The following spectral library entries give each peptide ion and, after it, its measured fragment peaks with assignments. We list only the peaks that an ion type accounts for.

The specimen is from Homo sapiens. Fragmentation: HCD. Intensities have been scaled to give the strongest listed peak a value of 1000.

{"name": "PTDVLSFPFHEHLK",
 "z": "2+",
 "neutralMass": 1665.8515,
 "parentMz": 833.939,
 "peaks": [[907.4842,1000,"y_7"],[1141.5844,904,"b_10"],[314.1362,888,"b_3"],[129.1031,806,"y_1-H2O"],[413.2056,756,"b_4"],[385.2118,626,"a_4"],[120.0818,553,"Imm-F"],[147.1136,546,"y_1"],[1254.6825,484,"y_10"],[1054.5665,403,"y_8"],[110.0726,358,"Imm-H"],[526.2961,329,"b_5"],[199.1097,262,"b_2"],[296.1263,145,"b_3-H2O"],[130.0875,134,"y_1-NH3"],[498.2961,130,"a_5"],[648.2987,127,"PFHEH internal"],[171.1143,125,"a_2"]]}
Estimated confidence: 99%

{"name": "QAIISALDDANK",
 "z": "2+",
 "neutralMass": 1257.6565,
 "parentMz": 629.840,
 "peaks": [[833.4002,1000,"y_8"],[946.4850,557,"y_9"],[313.1873,494,"b_3"],[620.8310,451,"prec-H2O(2+)"],[200.1031,385,"b_2"],[746.3682,316,"y_7"],[1059.5698,304,"y_10"],[182.0927,300,"b_2-H2O"],[129.1025,224,"y_1-H2O"],[675.3306,218,"y_6"],[172.1082,217,"a_2"],[295.1768,201,"b_3-H2O"],[332.1933,184,"y_3"],[447.2220,183,"y_4"],[562.2473,183,"y_5"],[296.1596,177,"b_3-NH3"],[201.1234,171,"IS internal"],[173.1286,151,"IS-CO internal"],[261.1561,149,"y_2"],[147.1130,114,"y_1"],[408.2615,91,"b_4-H2O"],[409.2450,84,"b_4-NH3"],[909.4714,79,"b_9-H2O"],[272.1599,70,"ISA internal"],[130.0866,65,"y_1-NH3"],[183.0771,56,"b_2-NH3"],[980.5103,55,"b_10-H2O"],[229.1186,48,"LD internal"],[815.3881,45,"y_8-H2O"],[1095.5387,44,"b_11-NH3"],[159.0757,43,"SA internal"],[244.1301,43,"y_2-NH3"],[254.1494,42,"ISA-H2O internal"]]}
Estimated confidence: 99%

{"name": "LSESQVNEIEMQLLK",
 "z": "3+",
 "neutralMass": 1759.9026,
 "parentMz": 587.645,
 "peaks": [[761.4261,1000,"y_6"],[874.5106,426,"y_7"],[632.3826,402,"y_5"],[312.1570,200,"b_3-H2O"],[502.2373,187,"IEMQ internal"],[244.0942,174,"NE internal"],[389.1505,170,"EMQ internal"],[201.1248,157,"b_2"],[147.1136,156,"y_1"],[545.2601,155,"b_5"],[887.4136,145,"b_8"],[527.2465,141,"b_5-H2O"],[216.0987,98,"SQ internal"],[199.0725,93,"SE-H2O internal"],[1117.6052,93,"y_9"],[371.1399,80,"EMQ-H2O internal"],[173.1294,76,"a_2"],[373.1931,75,"MQL internal"],[260.1086,70,"MQ internal"],[501.3462,70,"y_4"],[129.1033,69,"y_1-H2O"],[183.1142,68,"b_2-H2O"],[217.0827,67,"SE internal"],[644.3296,65,"b_6"],[260.1985,64,"y_2"],[130.0871,60,"y_1-NH3"],[743.4111,56,"y_6-H2O"],[373.2820,54,"y_3"],[444.2102,50,"ESQV internal"],[626.3224,47,"b_6-H2O"],[243.1346,44,"EI internal"],[432.1780,42,"SESQ internal"],[214.1209,31,"VN internal"]]}
Estimated confidence: 99%